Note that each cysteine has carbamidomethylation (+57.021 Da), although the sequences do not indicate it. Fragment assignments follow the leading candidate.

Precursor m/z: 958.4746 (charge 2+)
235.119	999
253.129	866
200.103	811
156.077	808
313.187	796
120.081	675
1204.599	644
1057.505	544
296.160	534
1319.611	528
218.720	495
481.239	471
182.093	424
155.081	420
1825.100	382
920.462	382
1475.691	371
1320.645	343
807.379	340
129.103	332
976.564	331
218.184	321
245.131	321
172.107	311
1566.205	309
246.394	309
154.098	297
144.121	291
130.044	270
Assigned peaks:
807.379	y7
920.462	y8 +L
1057.505	y9 +H
1204.599	y10 +F
1319.611	y11 +D
1475.691	y13 +GV
200.103	b2 +QA
313.187	b3 +L
182.093	b2-H2O
296.160	b3-NH3
481.239	b5-NH3
172.107	a2
155.081	internal-PG
120.081	imm. F
Peptide call: QALQGVDFHLRPGEMAF [almost certain]
Chemical formula: C86H130N24O24S | Calculated mass: 1914.9411 Da | Intensity explained: 52% | From protein: Cell division ATP-binding protein FtsE (ftsE, B4EX05) | Protein's organism: Proteus mirabilis | Peptide ends: one end was not made by the enzyme | Residues whose order the peaks leave open: Q1-A2, G5-V6, R11-F17

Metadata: The study's record names Candida albicans and Proteus mirabilis HI4320. Experimental condition: strain: HI4320; medium: KBM cell culture medium; treatment: none (unconditioned medium); time: 5 h. enzyme=trypsin. Instrument | Q Exactive HF.